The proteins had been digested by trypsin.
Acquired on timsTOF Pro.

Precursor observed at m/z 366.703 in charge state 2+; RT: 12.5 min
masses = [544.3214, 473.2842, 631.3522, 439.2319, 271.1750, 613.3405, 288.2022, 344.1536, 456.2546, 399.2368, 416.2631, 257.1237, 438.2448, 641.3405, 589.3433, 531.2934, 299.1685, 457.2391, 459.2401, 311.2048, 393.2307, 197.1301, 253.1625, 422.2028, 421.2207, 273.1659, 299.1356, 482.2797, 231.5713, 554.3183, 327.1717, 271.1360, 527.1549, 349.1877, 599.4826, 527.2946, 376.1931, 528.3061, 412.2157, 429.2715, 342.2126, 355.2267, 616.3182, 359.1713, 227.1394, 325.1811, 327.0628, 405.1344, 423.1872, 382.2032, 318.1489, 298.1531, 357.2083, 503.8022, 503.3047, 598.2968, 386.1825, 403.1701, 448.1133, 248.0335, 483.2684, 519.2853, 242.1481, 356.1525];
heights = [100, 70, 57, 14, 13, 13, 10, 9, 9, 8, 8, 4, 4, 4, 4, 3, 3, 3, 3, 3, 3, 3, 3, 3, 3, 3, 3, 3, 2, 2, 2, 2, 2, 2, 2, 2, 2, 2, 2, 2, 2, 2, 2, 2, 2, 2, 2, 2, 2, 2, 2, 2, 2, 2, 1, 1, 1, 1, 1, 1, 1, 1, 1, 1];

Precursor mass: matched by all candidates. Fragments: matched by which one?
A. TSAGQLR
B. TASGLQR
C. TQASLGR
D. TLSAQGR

A
The matched b and y ions number 5 for A, 3 for B, 1 for C and 1 for D.

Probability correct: 0.99
Matched peaks: 288.2022 (y_2) | 416.2631 (y_3) | 473.2842 (y_4) | 544.3214 (y_5) | 631.3522 (y_6) | 271.1750 (y_2-NH3) | 399.2368 (y_3-NH3) | 456.2546 (y_4-NH3) | 527.2946 (y_5-NH3) | 613.3405 (y_6-H2O) | 299.1356 (b_4-H2O) | 242.1481 (internal QL) | 257.1237 (internal AGQ)